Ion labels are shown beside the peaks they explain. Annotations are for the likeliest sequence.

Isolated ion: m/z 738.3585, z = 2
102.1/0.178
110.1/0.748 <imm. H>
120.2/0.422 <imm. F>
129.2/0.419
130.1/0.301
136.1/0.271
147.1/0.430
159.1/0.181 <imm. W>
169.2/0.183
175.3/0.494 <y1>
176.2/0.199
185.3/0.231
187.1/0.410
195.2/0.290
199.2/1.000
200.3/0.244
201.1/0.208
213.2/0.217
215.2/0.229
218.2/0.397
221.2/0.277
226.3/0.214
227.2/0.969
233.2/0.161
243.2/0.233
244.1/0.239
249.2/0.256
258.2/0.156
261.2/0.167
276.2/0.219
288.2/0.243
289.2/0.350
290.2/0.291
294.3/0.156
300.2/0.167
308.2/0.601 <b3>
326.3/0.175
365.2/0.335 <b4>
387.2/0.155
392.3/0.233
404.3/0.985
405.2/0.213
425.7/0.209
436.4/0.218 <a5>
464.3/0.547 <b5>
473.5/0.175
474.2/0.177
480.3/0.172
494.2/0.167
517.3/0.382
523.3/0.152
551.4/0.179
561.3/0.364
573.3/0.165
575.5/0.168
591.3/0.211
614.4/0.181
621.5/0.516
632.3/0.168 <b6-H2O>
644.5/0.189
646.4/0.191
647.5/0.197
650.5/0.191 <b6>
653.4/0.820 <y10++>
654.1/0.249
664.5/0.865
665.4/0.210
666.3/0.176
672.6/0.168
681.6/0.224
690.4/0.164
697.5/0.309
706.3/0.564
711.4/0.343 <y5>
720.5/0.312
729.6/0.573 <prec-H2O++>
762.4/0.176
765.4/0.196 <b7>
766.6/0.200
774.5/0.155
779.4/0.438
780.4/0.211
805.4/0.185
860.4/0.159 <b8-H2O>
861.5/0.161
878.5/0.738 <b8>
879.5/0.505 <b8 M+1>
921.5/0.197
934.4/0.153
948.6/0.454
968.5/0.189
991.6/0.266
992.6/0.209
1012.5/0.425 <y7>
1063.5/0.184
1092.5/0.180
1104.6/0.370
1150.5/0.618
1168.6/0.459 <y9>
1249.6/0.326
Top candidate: LGHGVWDLM(+15.99)FER (confidence 99%)
Monoisotopic mass: 1474.7027 Da
Intensity explained: 26%
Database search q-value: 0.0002
Observed mass: 1474.702 Da
Residues the ladder does not order: L1-G2, M9-E11

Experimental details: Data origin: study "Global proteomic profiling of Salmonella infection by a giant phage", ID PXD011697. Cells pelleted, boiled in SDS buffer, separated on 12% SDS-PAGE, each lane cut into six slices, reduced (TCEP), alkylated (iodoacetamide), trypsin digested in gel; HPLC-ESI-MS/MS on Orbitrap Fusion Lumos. Sample details: organism: Salmonella enterica serovar Typhimurium; material: cells; medium: M9CA medium with glucose. Proteolysis was carried out with trypsin. Analysis was carried out on Orbitrap Fusion Lumos. Fragments were measured at unit resolution, so match them within 0.5 m/z.